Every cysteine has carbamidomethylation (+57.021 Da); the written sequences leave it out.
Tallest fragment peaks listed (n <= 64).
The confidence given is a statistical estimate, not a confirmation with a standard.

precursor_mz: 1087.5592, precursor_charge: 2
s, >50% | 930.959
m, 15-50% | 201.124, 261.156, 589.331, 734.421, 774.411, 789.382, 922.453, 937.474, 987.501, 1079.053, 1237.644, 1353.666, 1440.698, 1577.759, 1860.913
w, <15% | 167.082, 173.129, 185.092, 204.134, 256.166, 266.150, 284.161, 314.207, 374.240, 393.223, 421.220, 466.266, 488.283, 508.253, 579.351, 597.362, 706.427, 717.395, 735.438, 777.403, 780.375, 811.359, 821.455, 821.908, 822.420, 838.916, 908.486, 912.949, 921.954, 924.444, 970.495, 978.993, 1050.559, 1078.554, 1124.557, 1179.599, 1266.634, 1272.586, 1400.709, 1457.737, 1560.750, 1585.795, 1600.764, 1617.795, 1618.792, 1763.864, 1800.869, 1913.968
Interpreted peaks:
y2 +GK	204.134
y3 +G	261.156
y4 +I	374.240
y5 +N	488.283
y6 +T	589.331
y7 +Q	717.395
y8 +G	774.411
y9 +Y	937.474
y10 +I	1050.559
y11 +E	1179.599
y12 +S	1266.634
y13 +S	1353.666
y14 +S	1440.698
y15 +H	1577.759
y15²⁺	789.382
y16²⁺ +V	838.916
y17 +S	1763.864
y18 +P	1860.913
y18²⁺	930.959
y19²⁺ +L	987.501
b2 +SL	201.124
b3 +L	314.207
b6 +PSV	597.362
b7 +H	734.421
b8 +S	821.455
b9 +S	908.486
b11 +SE	1124.557
b12 +I	1237.644
b13 +Y	1400.709
b14 +G	1457.737
b15 +Q	1585.795
b17 +TN	1800.869
b18 +I	1913.968
y15-H2O²⁺	780.375
y18-H2O²⁺	921.954
y18-NH3²⁺	922.453
y19-NH3²⁺	978.993
b6-H2O	579.351
a2	173.129
a7	706.427
p-H2O²⁺	1078.554
p-NH3²⁺	1079.053
int. PS-H2O	167.082
int. PS	185.092
int. PSV-H2O	266.150
int. PSV	284.161
int. PSVH	421.220
int. PSVHS	508.253
Top candidate: SLLPSVHSSSEIYGQTNIGGK
Confidence: 0.99
Not ruled out: -
Chemical formula: C94H152N26O33
Intensity explained: 90%
Backbone bonds with an ion: 18 of 20
Source protein: Glycerol kinase (glpK, Q7MYB6)
Taxon: Photorhabdus laumondii
Observed mass: 2173.104 Da
Order not shown by the fragments: S1-L2, G20-K21

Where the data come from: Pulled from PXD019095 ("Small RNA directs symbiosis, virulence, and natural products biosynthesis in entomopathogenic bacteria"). The sample comes from Photorhabdus laumondii. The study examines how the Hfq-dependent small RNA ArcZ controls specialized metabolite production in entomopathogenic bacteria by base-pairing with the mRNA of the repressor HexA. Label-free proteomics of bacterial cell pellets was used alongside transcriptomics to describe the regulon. The digest was prepared with trypsin. Run on Q Exactive.